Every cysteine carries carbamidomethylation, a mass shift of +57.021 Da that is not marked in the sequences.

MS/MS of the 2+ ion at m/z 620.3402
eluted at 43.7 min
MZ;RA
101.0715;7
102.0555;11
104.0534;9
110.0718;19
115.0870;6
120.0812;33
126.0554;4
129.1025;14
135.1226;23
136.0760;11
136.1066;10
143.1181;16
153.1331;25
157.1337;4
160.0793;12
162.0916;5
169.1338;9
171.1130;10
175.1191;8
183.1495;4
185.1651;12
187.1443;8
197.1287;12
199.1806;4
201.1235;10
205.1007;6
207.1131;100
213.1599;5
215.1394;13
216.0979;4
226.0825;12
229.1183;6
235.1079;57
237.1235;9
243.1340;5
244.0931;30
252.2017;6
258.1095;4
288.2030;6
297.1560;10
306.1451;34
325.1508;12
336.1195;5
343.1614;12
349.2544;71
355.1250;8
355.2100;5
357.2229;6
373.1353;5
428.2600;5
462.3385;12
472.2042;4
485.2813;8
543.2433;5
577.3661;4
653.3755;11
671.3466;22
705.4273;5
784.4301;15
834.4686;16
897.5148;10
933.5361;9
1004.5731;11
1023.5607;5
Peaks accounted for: y1 +K[Label:13C(6)] 153.1331 | y3 +GF 357.2229 | y4 +A 428.2600 | y5 +G 485.2813 | y7 +GE 671.3466 | y8 +I 784.4301 | y9 +L 897.5148 | b2 +EN 244.0931 | b3 +V 343.1614 | y1-H2O 135.1226 | y1-NH3 136.1066 | b2-H2O 226.0825 | b3-H2O 325.1508 | a1 102.0555 | a2 216.0979 | int. EGA 258.1095 | Imm-F 120.0812
Call: ENVLIGEGAGFK[Label:13C(6)]
Probability correct: 0.99
Could also be: n/a
Mods: a heavy SILAC label on K12
Elemental formula: C49[13C]6H88N14O18
Mass error: +4.5 ppm
Bonds covered: 8 of 11
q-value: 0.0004
Organism: Mus musculus
Observed mass: 1238.666 Da

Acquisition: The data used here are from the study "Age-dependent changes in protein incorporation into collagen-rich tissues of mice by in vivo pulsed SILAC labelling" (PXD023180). Organism of origin: Mus musculus. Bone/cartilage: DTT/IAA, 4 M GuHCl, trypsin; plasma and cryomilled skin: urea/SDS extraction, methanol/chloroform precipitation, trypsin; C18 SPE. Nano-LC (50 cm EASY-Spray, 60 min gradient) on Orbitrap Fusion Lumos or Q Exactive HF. Recorded for this sample: treatment: pulsed SILAC heavy lysine diet. The peptides come from proteins digested with trypsin. Fragmentation by HCD.